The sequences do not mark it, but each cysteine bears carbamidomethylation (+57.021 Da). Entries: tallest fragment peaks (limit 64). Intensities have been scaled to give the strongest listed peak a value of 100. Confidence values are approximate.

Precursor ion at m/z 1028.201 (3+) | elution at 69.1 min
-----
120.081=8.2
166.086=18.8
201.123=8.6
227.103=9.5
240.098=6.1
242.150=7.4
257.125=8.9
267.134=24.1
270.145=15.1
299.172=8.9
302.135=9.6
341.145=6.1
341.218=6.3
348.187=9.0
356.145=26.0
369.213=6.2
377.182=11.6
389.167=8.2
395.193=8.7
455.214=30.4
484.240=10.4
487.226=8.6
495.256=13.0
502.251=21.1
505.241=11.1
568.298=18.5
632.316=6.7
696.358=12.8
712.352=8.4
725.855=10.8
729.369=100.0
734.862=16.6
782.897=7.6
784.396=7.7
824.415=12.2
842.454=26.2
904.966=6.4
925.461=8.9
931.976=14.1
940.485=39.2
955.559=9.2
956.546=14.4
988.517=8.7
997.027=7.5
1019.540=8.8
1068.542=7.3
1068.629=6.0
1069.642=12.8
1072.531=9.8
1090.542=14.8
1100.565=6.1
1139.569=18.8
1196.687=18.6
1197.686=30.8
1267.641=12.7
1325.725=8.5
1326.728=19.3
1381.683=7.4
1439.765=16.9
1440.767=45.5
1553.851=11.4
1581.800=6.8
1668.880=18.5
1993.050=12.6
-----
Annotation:
  166.086 y(1) +F
  267.134 y(2) +T
  395.193 y(3) +Q
  1090.542 y(9)
  487.226 b(4)
  784.396 b(7) +PSI
  1068.542 b(10) +GNL
  1267.641 b(13) +AGA
  1381.683 b(14) +N
  734.862 b(15)^2+ +S
  1581.800 b(16) +L
  904.966 b(18)^2+ +LN
  940.485 b(19)^2+ +A
  1993.050 b(20) +L
  997.027 b(20)^2+
  377.182 y(3)-H2O
  505.241 y(4)-H2O
  1072.531 y(9)-H2O
  725.855 b(15)-H2O^2+
  782.897 b(16)-NH3^2+
  931.976 b(19)-NH3^2+
  988.517 b(20)-NH3^2+
  242.150 int(LAG)
  299.172 int(NLA)
  341.218 int(LLN)
  356.145 int(PEE)
  455.214 int(PEEV)
  568.298 int(PEEVI)
  696.358 int(PEEVIQ)
  120.081 immonium F
Candidates:
* TNDRPSIGNLAGANSLLNALPEEVIQQTF [0.99]
Modifications: none
Cleavages seen: 13 of 28
Termini: one end was not made by the enzyme
Residues the ladder does not order: T1-R4, P5-I7, G8-L10, A11-A13, L17-N18, P21-Q26

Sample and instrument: Digestion of the proteins employed trypsin. Measured on Orbitrap Exploris 480 (HCD).